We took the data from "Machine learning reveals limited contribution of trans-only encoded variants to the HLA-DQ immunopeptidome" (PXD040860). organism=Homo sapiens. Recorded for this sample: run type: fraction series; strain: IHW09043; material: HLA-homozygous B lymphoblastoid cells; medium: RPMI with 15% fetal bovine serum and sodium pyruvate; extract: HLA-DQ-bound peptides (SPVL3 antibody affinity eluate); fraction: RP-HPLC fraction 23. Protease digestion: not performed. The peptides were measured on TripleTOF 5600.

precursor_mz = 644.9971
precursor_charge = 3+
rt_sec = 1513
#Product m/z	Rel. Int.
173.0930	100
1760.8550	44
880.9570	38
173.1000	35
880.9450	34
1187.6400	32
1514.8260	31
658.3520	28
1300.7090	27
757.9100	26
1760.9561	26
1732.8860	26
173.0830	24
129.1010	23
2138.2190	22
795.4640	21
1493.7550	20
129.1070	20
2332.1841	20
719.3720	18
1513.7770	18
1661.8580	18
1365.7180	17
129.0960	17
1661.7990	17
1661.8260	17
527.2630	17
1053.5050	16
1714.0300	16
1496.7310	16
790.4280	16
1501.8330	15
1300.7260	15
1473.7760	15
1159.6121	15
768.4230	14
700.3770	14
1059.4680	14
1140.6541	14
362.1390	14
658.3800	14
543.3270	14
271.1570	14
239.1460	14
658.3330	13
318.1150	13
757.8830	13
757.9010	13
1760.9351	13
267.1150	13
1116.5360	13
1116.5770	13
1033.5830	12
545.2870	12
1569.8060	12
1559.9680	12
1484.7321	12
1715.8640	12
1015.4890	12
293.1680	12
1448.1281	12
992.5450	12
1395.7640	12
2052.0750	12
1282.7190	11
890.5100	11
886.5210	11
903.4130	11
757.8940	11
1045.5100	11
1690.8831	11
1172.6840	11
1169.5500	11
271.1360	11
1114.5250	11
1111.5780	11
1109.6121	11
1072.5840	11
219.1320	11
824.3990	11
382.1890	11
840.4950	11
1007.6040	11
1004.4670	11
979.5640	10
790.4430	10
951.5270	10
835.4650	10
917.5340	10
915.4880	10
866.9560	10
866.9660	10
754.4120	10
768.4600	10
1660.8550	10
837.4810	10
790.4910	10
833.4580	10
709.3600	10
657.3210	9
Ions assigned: 173.09 (y2); 1760.86 (b17); 880.96 (y17++); 880.95 (b17++); 1187.64 (b12); 1514.83 (b15); 658.35 (b6); 1300.71 (b13); 1732.89 (a17); 1661.83 (b16); 527.26 (b5-H2O); 1496.73 (b15-H2O); 1159.61 (a12); 768.42 (y15++); 700.38 (b14++); 362.14 (int. VDM[+15.9949]); 1760.94 (y17); 1116.58 (b11); 545.29 (b5); 1282.72 (b13-H2O); 757.89 (b15++); 1045.51 (b10); 1169.55 (b12-H2O)
Interpretation: DGPKFLKSGDAAIVDM[+15.9949]VPG
Reliability: almost certain, 99%
Competing matches: -
Modifications: oxidation on M16
Formula: C85H137N21O28S
Monoisotopic mass: 1931.9663 Da
Backbone bonds with an ion: 12 of 18
Precursor neutral mass: 1931.969 Da